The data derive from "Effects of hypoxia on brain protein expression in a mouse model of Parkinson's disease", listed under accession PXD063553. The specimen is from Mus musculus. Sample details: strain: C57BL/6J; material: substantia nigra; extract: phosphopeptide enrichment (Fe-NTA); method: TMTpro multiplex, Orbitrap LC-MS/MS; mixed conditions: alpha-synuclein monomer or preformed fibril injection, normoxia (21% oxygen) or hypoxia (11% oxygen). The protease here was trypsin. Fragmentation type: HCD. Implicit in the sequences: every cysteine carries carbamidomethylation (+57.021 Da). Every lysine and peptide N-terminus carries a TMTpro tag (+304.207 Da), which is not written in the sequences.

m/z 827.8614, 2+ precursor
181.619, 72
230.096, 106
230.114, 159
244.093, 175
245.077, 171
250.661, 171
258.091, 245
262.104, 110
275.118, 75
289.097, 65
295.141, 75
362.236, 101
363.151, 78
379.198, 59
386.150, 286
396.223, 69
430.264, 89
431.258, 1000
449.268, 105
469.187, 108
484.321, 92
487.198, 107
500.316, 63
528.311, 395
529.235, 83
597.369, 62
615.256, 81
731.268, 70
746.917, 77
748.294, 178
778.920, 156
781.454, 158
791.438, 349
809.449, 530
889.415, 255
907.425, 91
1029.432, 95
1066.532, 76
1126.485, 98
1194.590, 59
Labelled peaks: 262.104 y2 +QD; 363.151 y3 +T; 748.294 y6 +PCQ; 1029.432 y9 +PPS; 1126.485 y10 +P; 362.236 b1 +G; 529.235 b2 +S(+79.97); 907.425 b6; 244.093 y2-H2O; 245.077 y2-NH3; 731.268 y6-NH3; 431.258 b2-H3PO4; 528.311 b3-H3PO4; 809.449 b6-H3PO4; 889.415 b6-H2O; 1066.532 b8-H3PO4; 1194.590 b9-H3PO4; 230.096 internal PC-CO; 230.114 internal QT; 258.091 internal PC; 289.097 internal CQ; 379.198 internal PPPS; 386.150 internal PCQ; 487.198 internal PCQT; 615.256 internal PCQTQ
Best hit: GS(+79.97)PPPSPCQTQD
ID confidence: confident
Modifications: phosphorylation on S2 | Precursor mass error: +3.1 ppm | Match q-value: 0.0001 | From protein: Ceramide synthase (Tlcd3b, Q7TNV1) | Residues: 264-275 | Measured neutral mass: 1653.708 Da | Residues the ladder does not order: P4-S6, P7-Q9, Q11-D12